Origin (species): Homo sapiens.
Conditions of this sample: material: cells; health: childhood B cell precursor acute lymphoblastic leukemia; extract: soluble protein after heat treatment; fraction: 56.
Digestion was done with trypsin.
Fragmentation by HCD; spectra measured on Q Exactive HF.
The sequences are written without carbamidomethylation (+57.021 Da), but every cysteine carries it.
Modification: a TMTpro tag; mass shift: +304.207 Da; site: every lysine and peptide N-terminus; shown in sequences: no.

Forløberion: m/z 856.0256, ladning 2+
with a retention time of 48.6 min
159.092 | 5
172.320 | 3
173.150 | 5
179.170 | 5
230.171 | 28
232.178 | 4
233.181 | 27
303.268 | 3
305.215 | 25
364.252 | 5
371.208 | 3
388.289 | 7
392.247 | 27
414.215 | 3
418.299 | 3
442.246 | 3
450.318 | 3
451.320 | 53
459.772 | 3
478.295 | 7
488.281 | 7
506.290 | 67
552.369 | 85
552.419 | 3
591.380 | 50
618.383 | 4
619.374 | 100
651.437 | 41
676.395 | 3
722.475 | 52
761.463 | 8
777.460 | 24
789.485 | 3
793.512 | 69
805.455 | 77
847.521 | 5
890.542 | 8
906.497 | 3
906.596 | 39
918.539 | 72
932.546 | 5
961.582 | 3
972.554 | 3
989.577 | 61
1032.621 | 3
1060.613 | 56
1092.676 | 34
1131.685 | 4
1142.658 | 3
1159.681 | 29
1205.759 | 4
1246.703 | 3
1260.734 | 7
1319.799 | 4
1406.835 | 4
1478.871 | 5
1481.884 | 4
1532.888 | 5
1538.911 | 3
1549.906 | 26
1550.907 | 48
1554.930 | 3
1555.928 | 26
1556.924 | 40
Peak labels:
* 451.320 = y1
* 552.369 = y2
* 651.437 = y3
* 722.475 = y4
* 793.512 = y5
* 906.596 = y6
* 1092.676 = y7
* 1205.759 = y8
* 1319.799 = y9
* 392.247 = b1
* 506.290 = b2
* 619.374 = b3
* 805.455 = b4
* 918.539 = b5
* 989.577 = b6
* 1060.613 = b7
* 1159.681 = b8
* 1260.734 = b9
* 488.281 = b2-H2O
* 972.554 = b6-NH3
* 1142.658 = b8-NH3
* 364.252 = a1
* 478.295 = a2
* 591.380 = a3
* 777.460 = a4
* 890.542 = a5
* 961.582 = a6
* 1032.621 = a7
* 1131.685 = a8
* 371.208 = internal WLA
* 414.215 = internal NIW
* 442.246 = internal WLAA
* 159.092 = imm W
* 305.215 = cleaved tag
Putative peptide: SNIWLAAVTK (prob. 99%)
Calculated mass: 1710.0325 Da
Error: +2.4 ppm
Explained intensity: 78%
Bonds covered: 9 of 9
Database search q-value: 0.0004
Protein: AP-2 complex subunit mu (AP2M1, Q96CW1)
Taxon: Homo sapiens
Observed mass: 1710.037 Da
Residues the ladder does not order: none